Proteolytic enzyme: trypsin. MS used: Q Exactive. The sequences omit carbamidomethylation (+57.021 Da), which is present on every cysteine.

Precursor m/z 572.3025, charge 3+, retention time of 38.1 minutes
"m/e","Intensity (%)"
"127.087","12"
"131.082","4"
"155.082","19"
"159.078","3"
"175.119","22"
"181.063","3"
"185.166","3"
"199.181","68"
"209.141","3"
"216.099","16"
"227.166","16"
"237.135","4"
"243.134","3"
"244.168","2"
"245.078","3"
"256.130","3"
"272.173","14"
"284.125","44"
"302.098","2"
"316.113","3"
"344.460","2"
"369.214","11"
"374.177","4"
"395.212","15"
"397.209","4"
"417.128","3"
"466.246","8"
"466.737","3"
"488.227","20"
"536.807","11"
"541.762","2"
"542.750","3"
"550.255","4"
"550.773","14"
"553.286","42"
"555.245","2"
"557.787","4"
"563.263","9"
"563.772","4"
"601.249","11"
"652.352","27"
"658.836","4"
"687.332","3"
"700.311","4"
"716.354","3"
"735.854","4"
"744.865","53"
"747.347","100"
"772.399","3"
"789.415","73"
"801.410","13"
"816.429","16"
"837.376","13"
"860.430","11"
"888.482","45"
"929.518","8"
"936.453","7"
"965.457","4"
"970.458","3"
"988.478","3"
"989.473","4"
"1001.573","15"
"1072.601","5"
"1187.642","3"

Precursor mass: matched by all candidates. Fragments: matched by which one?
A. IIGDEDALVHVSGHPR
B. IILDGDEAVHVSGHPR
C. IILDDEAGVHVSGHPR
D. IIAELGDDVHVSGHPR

A
For the b and y ions, the match counts are 16 for A, 10 for B, 10 for C and 10 for D.

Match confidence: 99%
Labelled peaks: y1 175.119, a2 199.181, internal-VH-CO 209.141, internal-VH 237.135, internal-DE 245.078, y2 272.173, internal-GDE 302.098, internal-EDA 316.113, y7^2 395.212, internal-GDED 417.128, y4 466.246, y10^2 536.807, y5 553.286, y6 652.352, y12^2 658.836, y13^2 716.354, y14-H2O^2 735.854, y14^2 744.865, y7 789.415, y15^2 801.410, y8 888.482, y9 1001.573, y10 1072.601, y11 1187.642